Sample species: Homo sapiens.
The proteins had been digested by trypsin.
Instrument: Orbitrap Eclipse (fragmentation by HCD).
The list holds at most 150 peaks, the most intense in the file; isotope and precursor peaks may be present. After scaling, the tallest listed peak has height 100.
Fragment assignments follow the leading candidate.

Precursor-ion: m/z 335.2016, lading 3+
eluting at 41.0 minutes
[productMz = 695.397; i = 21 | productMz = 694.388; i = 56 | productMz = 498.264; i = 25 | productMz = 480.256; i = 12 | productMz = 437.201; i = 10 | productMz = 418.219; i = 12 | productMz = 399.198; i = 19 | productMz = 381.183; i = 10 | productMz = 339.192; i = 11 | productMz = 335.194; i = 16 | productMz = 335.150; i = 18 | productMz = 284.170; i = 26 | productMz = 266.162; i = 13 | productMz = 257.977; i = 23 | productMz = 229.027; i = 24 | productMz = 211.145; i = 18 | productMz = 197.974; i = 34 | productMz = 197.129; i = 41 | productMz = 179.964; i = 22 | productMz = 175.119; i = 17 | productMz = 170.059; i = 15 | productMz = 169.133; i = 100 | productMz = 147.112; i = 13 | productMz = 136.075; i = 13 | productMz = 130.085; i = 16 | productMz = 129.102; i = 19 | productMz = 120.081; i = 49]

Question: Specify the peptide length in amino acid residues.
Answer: 9 residues long.

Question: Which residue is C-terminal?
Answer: K, that is, lysine.

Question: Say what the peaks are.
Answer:
129.102: y1-H2O+
130.085: y1-NH3+
147.112: y1+
211.145: b2+
266.162: y2-H2O+
284.170: y2+
381.183: y3-H2O+
399.198: y3+
480.256: y4-H2O+
498.264: y4+
694.388: y6+
695.397: y6+ M+1

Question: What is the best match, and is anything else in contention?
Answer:
* LPVPVVDHK, very strong, 99%

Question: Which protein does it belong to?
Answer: Tripartite motif-containing protein 3 (TRIM3, O75382), residues 374 to 382.

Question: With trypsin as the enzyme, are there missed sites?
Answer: There are none.

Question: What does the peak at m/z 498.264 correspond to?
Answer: m/z 498.264: y4+, the last 4 residues (VDHK), charge 1+.